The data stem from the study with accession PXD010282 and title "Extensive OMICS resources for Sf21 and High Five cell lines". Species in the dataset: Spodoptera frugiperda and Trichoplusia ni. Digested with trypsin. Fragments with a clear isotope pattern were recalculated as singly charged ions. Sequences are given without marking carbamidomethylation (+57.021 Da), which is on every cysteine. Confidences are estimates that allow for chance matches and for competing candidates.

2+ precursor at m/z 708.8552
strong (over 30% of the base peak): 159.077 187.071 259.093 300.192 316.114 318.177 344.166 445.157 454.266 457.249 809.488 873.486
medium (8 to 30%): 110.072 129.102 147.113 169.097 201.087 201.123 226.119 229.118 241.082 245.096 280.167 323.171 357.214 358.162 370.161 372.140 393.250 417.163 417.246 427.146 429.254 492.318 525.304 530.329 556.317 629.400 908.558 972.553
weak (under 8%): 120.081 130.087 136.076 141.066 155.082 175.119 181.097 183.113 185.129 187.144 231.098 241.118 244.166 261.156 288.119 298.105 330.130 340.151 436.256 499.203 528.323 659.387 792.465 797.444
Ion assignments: y1+ = 147.11 | y2+ = 261.16 | y3+ = 318.18 | y4+ = 417.25 | y5+ = 530.33 | y6+ = 629.40 | y8+ = 873.49 | y9+ = 972.55 | b2+ = 187.07 | b3+ = 316.11 | b4+ = 445.16 | y1-H2O+ = 129.10 | y1-NH3+ = 130.09 | y8-CH4SO+ = 809.49 | y9-CH4SO+ = 908.56 | b3-H2O+ = 298.11 | b4-H2O+ = 427.15 | a2+ = 159.08 | a3+ = 288.12 | a4+ = 417.16 | int. AE = 201.09 | int. EV-CO = 201.12 | int. EV = 229.12 | int. EE-CO = 231.10 | int. EE-H2O = 241.08 | int. PM[Oxidation] = 245.10 | int. EE = 259.09 | int. AEE = 330.13 | int. EEV-H2O = 340.15 | int. VPM[Oxidation] = 344.17 | int. EEV = 358.16 | int. PM[Oxidation]VL = 457.25 | int. PM[Oxidation]VLV = 556.32
Sequence: DAEEVPM[Oxidation]VLVGNK
Certainty: 0.99
Mods: oxidation on M7
Cleavages seen: 10 of 12
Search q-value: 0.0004
Residues whose order the peaks leave open: D1-A2, P6-M7